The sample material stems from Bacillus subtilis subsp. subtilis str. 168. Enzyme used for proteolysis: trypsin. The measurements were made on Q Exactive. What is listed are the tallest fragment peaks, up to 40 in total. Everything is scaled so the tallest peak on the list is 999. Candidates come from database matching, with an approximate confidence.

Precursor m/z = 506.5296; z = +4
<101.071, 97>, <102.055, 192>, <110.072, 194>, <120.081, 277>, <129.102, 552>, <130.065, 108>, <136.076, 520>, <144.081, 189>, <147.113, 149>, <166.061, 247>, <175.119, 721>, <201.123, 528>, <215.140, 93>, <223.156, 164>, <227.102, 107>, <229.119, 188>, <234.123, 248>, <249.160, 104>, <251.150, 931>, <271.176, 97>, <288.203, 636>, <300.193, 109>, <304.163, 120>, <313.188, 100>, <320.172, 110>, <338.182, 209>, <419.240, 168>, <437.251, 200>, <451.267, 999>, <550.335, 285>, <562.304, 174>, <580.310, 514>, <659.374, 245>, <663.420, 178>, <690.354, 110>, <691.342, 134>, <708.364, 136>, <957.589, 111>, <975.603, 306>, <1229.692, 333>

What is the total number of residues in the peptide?
The peptide is 17 residues long.

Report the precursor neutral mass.
Applying (m/z − 1.00728) × 4 yields 2022.089 Da.

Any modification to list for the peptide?
None.

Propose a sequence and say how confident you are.
LHSVIIKPSPENQEYIR, probability 0.99

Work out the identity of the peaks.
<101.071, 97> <imm(Q)>, <102.055, 192> <imm(E)>, <110.072, 194> <imm(H)>, <120.081, 277> <unassigned>, <129.102, 552> <unassigned>, <130.065, 108> <unassigned>, <136.076, 520> <imm(Y)>, <144.081, 189> <unassigned>, <147.113, 149> <unassigned>, <166.061, 247> <unassigned>, <175.119, 721> <y1>, <201.123, 528> <unassigned>, <215.140, 93> <unassigned>, <223.156, 164> <a2>, <227.102, 107> <internal PE>, <229.119, 188> <unassigned>, <234.123, 248> <unassigned>, <249.160, 104> <unassigned>, <251.150, 931> <b2>, <271.176, 97> <y2-NH3>, <288.203, 636> <y2>, <300.193, 109> <internal SVI>, <304.163, 120> <unassigned>, <313.188, 100> <internal KPS>, <320.172, 110> <b3-H2O>, <338.182, 209> <b3>, <419.240, 168> <b4-H2O>, <437.251, 200> <b4>, <451.267, 999> <y3>, <550.335, 285> <b5>, <562.304, 174> <y4-H2O>, <580.310, 514> <y4>, <659.374, 245> <unassigned>, <663.420, 178> <b6>, <690.354, 110> <y5-H2O>, <691.342, 134> <y5-NH3>, <708.364, 136> <y5>, <957.589, 111> <b9-H2O>, <975.603, 306> <b9>, <1229.692, 333> <unassigned>

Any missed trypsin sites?
None were missed.

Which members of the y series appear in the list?
y1, y2, y3, y4 and y5.

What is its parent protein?
tRNA uridine 5-carboxymethylaminomethyl modification enzyme MnmG (mnmG, P25812), residues 480 to 496.

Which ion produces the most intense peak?
Peak at m/z 451.267, assigned y3: the last 3 residues (YIR), charge 1+.